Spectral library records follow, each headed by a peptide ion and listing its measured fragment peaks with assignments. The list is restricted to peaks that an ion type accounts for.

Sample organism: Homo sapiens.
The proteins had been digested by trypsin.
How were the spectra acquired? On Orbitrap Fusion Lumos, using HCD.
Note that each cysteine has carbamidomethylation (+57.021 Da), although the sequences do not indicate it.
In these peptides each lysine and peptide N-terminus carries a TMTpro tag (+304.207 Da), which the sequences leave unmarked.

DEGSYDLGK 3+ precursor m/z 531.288
136.076 45.7 "Imm-Y";
201.123 9.6 "int. DL-28";
223.108 3.5 "int. SY-28";
229.118 1.3 "int. DL";
251.103 2.7 "int. SY";
279.098 14.8 "int. YD";
305.214 3.9 "intact tag";
311.217 1.6 "y3(2+)";
366.130 2.8 "int. SYD";
420.242 11.4 "b1";
451.320 23.5 "y1";
508.342 100.0 "y2";
521.289 2.5 "a2";
549.284 8.7 "b2";
606.306 15.6 "b3";
621.426 13.8 "y3";
665.342 7.9 "a4";
675.327 25.9 "b4-18";
693.337 44.9 "b4";
718.442 1.8 "y4-18";
736.452 8.7 "y4";
828.406 3.5 "a5";
838.389 1.9 "b5-18";
856.401 5.3 "b5";
953.415 2.1 "b6-18";
971.427 59.2 "b6"
Estimated confidence: very high, 99%

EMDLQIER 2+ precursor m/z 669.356
158.092 4.6 "y1-17";
175.119 47.3 "y1";
287.135 6.9 "y2-17";
304.161 4.6 "y2";
305.215 4.1 "intact tag";
357.176 1.9 "int. DLQ";
400.219 5.1 "y3-17";
406.262 2.9 "a1";
417.246 6.0 "y3";
434.257 14.2 "b1";
528.278 2.5 "y4-17";
545.304 3.4 "y4";
565.298 5.3 "b2";
658.388 100.0 "y5";
660.349 2.9 "prec-18(2+)";
680.324 59.8 "b3";
756.387 2.7 "y6-17";
773.415 5.9 "y6";
793.408 19.6 "b4";
893.471 4.5 "a5";
904.453 22.8 "y7";
921.466 35.1 "b5";
1017.524 2.2 "b6-17";
1034.550 9.3 "b6"
Estimated confidence: very high, 99%

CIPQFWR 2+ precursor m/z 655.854
120.081 14.4 "Imm-F";
158.092 7.2 "y1-17";
159.092 24.5 "Imm-W";
175.119 52.1 "y1";
305.215 6.5 "intact tag";
344.172 24.8 "y2-17";
361.198 12.9 "y2";
373.187 24.8 "int. PQF";
437.250 7.1 "a1";
465.246 55.9 "b1";
491.240 17.2 "y3-17";
508.266 10.8 "y3";
550.334 24.4 "a2";
559.266 8.8 "int. PQFW";
578.329 100.0 "b2";
716.351 48.6 "y5-17";
733.377 63.3 "y5";
775.446 9.2 "a4";
803.440 46.0 "b4";
829.434 7.3 "y6-17";
846.461 20.4 "y6";
922.513 8.5 "a5";
933.481 3.6 "b5-17";
950.508 34.7 "b5"
Estimated confidence: very high, 98%

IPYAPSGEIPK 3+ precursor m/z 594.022
136.076 4.0 "Imm-Y";
157.097 3.0 "int. PS-28";
167.081 2.8 "int. PS-18";
185.092 6.5 "int. PS";
187.071 1.9 "int. GE";
224.103 10.7 "int. PSG-18";
242.113 6.0 "int. PSG";
243.134 1.1 "int. EI";
274.103 3.4 "int. SGE";
274.690 21.4 "y2(2+)";
305.214 7.1 "intact tag";
313.150 1.2 "int. APSG";
331.232 2.6 "y3(2+)";
332.160 1.3 "int. PYA";
371.156 27.4 "int. PSGE";
390.303 8.5 "a1";
418.298 62.4 "b1";
451.320 25.4 "y1";
484.240 3.7 "int. PSGEI";
515.351 1.1 "b2";
530.362 1.2 "y2-18";
548.372 100.0 "y2";
650.419 2.9 "a3";
661.457 7.0 "y3";
678.414 21.1 "b3";
721.456 4.8 "a4";
749.451 52.2 "b4";
790.499 1.5 "y4";
847.519 1.1 "y5";
933.534 1.1 "b6";
934.547 1.4 "y6";
990.556 1.6 "b7";
1091.602 1.0 "a8";
1119.598 9.7 "b8"
Estimated confidence: very high, 99%

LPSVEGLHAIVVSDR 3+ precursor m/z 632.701
110.071 53.6 "Imm-H";
158.092 3.1 "y1-17";
175.119 34.3 "y1";
181.108 4.5 "int. HA-28";
185.092 2.3 "int. PS";
187.071 2.5 "int. EG";
209.103 15.1 "int. HA";
213.160 1.8 "int. IV";
229.118 1.7 "int. VE";
251.151 2.3 "int. LH";
273.119 3.8 "y2-17";
284.197 2.7 "int. AIV";
286.140 2.0 "int. VEG";
305.214 4.9 "intact tag";
308.172 3.8 "int. GLH";
322.188 5.0 "int. LHA";
360.151 4.8 "y3-17";
377.178 7.1 "y3";
379.209 3.0 "int. GLHA";
390.304 8.2 "a1";
413.204 3.3 "int. PSVE";
418.299 54.6 "b1";
421.256 3.0 "int. HAIV";
439.746 3.2 "y8-18(2+)";
448.751 39.3 "y8(2+)";
459.220 2.9 "y4-17";
470.224 2.1 "int. PSVEG";
476.246 15.0 "y4";
533.804 6.5 "y10(2+)";
560.329 3.8 "b8-18(2+)";
569.333 37.0 "b8(2+)";
574.389 2.3 "a3";
575.315 34.4 "y5";
583.308 2.3 "int. PSVEGL";
584.373 10.9 "b3-18";
589.319 1.9 "y11-18(2+)";
595.847 1.7 "b9-18(2+)";
598.325 3.8 "y11(2+)";
602.384 25.4 "b3";
604.852 30.4 "b9(2+)";
626.698 7.7 "prec-18(3+)";
647.859 2.2 "y12(2+)";
661.394 12.1 "b10(2+)";
673.458 4.4 "a4";
683.440 2.5 "b4-18";
688.399 62.7 "y6";
691.377 2.5 "y13(2+)";
701.452 19.9 "b4";
710.928 6.3 "b11(2+)";
730.897 3.5 "y14-18(2+)";
739.902 23.3 "y14(2+)";
759.436 100.0 "y7";
830.495 13.8 "b5";
879.469 1.7 "y8-17";
887.516 55.4 "b6";
896.494 48.2 "y8";
972.605 14.3 "a7";
1000.600 60.4 "b7";
1009.576 4.3 "y9";
1066.599 19.1 "y10";
1177.630 1.8 "y11-18";
1195.641 13.8 "y11";
1294.709 2.7 "y12";
1381.744 3.2 "y13";
1460.783 3.3 "y14-18";
1478.794 27.8 "y14"
Estimated confidence: very high, 99%

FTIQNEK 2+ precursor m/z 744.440
305.214 34.3 "intact tag";
372.151 3.6 "int. QNE";
424.287 25.6 "a1";
451.320 100.0 "y1";
452.283 59.9 "b1";
525.336 5.5 "a2";
535.319 6.0 "b2-18";
553.330 54.5 "b2";
562.351 3.7 "y2-18";
580.362 23.6 "y2";
638.419 14.2 "a3";
648.405 11.5 "b3-18";
666.415 36.5 "b3";
694.406 43.2 "y3";
735.434 11.2 "prec-18(2+)";
735.927 20.9 "prec-17(2+)";
766.477 6.3 "a4";
794.473 40.4 "b4";
804.453 9.5 "y4-18";
805.438 17.0 "y4-17";
822.464 41.2 "y4";
880.524 3.6 "a5";
908.516 23.8 "b5";
935.548 19.8 "y5";
1009.563 7.4 "a6";
1036.595 40.2 "y6";
1037.560 27.0 "b6"
Estimated confidence: very high, 99%